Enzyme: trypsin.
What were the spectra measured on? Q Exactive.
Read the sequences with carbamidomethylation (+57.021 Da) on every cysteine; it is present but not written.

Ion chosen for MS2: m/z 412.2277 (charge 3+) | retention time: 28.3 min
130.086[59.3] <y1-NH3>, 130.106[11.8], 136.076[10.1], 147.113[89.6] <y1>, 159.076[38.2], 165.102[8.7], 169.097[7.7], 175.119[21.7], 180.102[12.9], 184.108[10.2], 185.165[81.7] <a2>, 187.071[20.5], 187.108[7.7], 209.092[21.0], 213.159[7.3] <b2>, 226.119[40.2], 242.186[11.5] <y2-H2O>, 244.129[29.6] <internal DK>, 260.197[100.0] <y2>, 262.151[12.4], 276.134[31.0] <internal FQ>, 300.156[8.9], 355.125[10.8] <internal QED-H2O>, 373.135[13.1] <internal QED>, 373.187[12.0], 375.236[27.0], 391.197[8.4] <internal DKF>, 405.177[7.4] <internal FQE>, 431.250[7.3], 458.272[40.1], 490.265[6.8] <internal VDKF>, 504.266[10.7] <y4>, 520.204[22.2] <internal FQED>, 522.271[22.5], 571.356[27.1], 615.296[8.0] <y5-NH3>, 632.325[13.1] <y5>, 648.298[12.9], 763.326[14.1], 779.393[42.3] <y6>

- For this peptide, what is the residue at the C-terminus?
  It is lysine (K).

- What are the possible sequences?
  LVDKFQEDIK (99%)

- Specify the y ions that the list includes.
  y1, y2, y4, y5 and y6.

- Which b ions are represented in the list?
  b2.

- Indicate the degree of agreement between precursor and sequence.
  The mass error is +0.6 ppm, as the calculated m/z is 412.2274.

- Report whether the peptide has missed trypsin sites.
  1 in total, after K4.